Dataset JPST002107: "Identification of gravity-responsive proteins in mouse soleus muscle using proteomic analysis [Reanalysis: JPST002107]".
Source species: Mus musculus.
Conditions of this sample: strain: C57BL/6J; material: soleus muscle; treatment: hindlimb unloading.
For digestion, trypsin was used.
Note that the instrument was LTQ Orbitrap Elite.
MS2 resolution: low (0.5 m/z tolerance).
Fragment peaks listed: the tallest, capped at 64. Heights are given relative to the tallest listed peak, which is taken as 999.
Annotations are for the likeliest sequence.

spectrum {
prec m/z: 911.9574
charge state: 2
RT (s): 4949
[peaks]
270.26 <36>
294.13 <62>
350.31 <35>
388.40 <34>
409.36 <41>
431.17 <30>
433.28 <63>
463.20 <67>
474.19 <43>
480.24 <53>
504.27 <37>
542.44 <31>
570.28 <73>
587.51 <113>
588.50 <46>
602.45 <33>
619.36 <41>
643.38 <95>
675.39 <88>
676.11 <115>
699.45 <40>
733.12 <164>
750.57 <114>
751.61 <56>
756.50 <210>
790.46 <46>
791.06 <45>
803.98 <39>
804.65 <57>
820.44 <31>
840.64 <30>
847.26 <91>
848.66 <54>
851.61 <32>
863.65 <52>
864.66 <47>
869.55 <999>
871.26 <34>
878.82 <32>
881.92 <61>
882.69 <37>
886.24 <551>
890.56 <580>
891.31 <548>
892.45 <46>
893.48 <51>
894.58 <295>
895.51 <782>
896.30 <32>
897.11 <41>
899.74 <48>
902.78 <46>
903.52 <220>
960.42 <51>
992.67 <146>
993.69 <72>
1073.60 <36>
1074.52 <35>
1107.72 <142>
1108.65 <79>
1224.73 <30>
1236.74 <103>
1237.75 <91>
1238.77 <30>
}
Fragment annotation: 733.12 y12 2+, 992.67 y8, 1107.72 y9, 750.57 y6, 587.51 y5, 1236.74 y10, 847.26 y14 2+, 1237.75 y10 isotope, 675.39 y11 2+, 1108.65 y9 isotope, 993.69 y8 isotope, 751.61 y6 isotope, 863.65 y7, 960.42 b8, 588.50 y5 isotope, 790.46 y13 2+, 474.19 b4, 1073.60 b9, 388.40 y3
Best match: [Carbamyl]-SIDDLEDELYAQKLK 0.85
Precursor error: +0.3 ppm | Backbone bonds with an ion: 11 of 14 | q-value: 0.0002 | Precursor neutral mass: 1821.900 Da | Residues the ladder does not order: A11-Q12, K13-K15